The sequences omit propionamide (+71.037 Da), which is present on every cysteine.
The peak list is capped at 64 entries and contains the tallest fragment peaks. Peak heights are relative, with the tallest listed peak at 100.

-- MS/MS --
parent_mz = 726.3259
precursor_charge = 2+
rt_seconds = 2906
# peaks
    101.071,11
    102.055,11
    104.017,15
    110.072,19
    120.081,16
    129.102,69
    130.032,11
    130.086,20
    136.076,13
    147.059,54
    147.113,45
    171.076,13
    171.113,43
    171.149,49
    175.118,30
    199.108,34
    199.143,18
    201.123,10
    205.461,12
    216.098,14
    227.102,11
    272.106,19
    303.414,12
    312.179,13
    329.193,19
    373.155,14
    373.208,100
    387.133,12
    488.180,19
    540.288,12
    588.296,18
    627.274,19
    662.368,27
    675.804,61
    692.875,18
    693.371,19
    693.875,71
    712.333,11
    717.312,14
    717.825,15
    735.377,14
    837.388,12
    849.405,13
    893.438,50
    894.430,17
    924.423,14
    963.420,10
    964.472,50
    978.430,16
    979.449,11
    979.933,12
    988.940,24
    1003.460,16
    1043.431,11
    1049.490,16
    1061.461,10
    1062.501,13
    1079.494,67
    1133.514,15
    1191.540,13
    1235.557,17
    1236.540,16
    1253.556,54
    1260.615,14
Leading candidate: TPCN(+0.98)AGTFSQPEK
Confidence: 99%
PTMs: deamidation on N4 | Monoisotopic mass: 1450.6398 Da | Precursor error: -1.8 ppm | Bond coverage: 9 of 12 | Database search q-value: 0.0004 | Source protein: Mitotic checkpoint protein BUB3 (BUB3, O43684) | Protein's organism: Homo sapiens | Precursor neutral mass: 1450.637 Da
Peak annotations:
| m/z | ion |
|---|---|
| 373.208 | y3 |
| 129.102 | y1-H2O |
| 1079.494 | y10 |
| 675.804 | y12++ |
| 1253.556 | y11 |
| 964.472 | y9 |
| 893.438 | y8 |
| 147.113 | y1 |
| 171.113 | a2 |
| 199.108 | b2 |
| 130.086 | y1-NH3 |
| 488.180 | b4 |
| 627.274 | y11++ |
| 272.106 | int. PC |
| 588.296 | y5 |
| 120.081 | F immonium |
| 717.825 | p-NH3++ |
| 735.377 | y6 |
| 216.098 | int. SQ |
| 373.155 | b3 |
| 717.312 | p-H2O++ |
| 387.133 | int. PCN(+0.98) |
| 101.071 | Q immonium |
| 227.102 | int. PE |
| 102.055 | E immonium |

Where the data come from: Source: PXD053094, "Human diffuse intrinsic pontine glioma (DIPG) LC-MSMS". The analysed material came from Homo sapiens. The study examines how H3.3K27M oncohistones drive CREB5/ID1 expression to sustain stem-like states in diffuse intrinsic pontine glioma cells, and how CREB5 cooperates with BRG1. Flag-tag immunoprecipitation coupled with mass spectrometry was used to identify interaction partners of a Flag-tagged bait, compared with an empty-vector control. Sample conditions: material: anti-Flag immunoprecipitate from whole-cell lysate; extract: Flag affinity pull-down, SDS-PAGE gel bands. Protease: trypsin. Spectra were recorded on Q Exactive HF using HCD fragmentation.